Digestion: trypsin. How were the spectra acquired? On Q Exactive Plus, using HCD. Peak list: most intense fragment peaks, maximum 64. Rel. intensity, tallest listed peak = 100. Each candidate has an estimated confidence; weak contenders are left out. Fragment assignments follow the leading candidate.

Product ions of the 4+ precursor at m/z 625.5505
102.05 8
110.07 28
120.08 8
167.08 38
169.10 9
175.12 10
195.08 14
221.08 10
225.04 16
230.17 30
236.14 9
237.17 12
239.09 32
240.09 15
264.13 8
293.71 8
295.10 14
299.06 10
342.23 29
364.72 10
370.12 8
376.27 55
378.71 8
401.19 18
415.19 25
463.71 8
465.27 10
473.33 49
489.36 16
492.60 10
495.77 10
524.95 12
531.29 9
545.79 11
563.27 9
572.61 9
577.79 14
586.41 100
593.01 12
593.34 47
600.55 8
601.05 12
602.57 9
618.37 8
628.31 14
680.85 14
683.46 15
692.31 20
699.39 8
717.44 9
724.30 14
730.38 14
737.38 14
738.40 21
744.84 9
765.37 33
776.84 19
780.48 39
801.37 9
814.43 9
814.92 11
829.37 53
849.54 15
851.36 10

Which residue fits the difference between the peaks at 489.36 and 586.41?
The two peaks differ by 97.05; this matches proline (P), residue mass 97.05.

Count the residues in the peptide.
18 amino acid residues.

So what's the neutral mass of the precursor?
2498.173 Da. Working: subtract the proton mass 1.00728 from the m/z, then multiply by 4.

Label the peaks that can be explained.
586.41 = y_3+; 376.27 = y_1+; 829.37 = b_5+; 765.37 = b_5-CH4SO+; 230.17 = cleaved tag; 342.23 = y_4++; 110.07 = H immonium; 415.19 = b_5++; 738.40 = y_12-H3PO4++; 692.31 = b_4+; 776.84 = b_12++; 489.36 = y_2+; 683.46 = y_4+; 849.54 = y_6-H3PO4+; 628.31 = b_4-CH4SO+; 601.05 = parent-H3PO4++++; 801.37 = a_5+; 563.27 = b_3+; 102.05 = E immonium; 463.71 = b_6++; 293.71 = y_3++

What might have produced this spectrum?
[TMT6plex]-GM[Oxidation]EEHPPPSAC[Carbamidomethyl]NPS[Phospho]PPLK[TMT6plex]
Est. probability: 98%

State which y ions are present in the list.
y1, y2, y3 and y4.

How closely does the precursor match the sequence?
Using the theoretical m/z of 625.5508, one obtains an error of -0.5 ppm.

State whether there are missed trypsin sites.
There are none.

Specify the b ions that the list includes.
b3, b4, b5, b6 and b12.